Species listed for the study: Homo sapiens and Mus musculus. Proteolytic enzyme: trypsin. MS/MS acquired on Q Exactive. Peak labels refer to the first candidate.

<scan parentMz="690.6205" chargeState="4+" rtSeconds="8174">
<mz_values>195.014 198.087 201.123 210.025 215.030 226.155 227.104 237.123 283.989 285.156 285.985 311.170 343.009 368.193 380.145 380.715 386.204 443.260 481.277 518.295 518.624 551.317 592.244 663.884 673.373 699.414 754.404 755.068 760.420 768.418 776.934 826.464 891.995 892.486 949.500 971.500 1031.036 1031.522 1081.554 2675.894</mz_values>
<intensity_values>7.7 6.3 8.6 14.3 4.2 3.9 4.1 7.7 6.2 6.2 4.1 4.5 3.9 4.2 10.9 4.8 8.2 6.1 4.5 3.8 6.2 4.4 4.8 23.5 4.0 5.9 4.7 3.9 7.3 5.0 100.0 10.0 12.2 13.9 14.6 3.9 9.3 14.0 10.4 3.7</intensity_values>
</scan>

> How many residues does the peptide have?
Peptide length = 25 residues.

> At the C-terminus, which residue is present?
Arginine, symbol R.

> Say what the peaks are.
201.123 int. VT, 226.155 int. PK, 227.104 int. PE, 285.156 b3, 368.193 b4-H2O, 380.145 int. TYD, 380.715 y7^2, 386.204 b4, 481.277 b5-H2O, 518.295 y14^3, 518.624 y14^3+i, 551.317 y10^2, 663.884 y12^2, 699.414 b7, 754.404 y20^3, 760.420 y7, 768.418 y14-NH3^2, 776.934 y14^2, 826.464 y15^2, 891.995 y16^2, 949.500 y17^2, 971.500 y9-NH3, 1031.036 y18^2, 1081.554 y19^2

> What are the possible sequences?
GINTLVTYDMVPEPKIIDAALRACR
Confidence: confident
Competing matches: none in contention

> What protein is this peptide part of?
Cytochrome c oxidase subunit 5A, mitochondrial (COX5A, P20674, Homo sapiens), residues 73 to 97.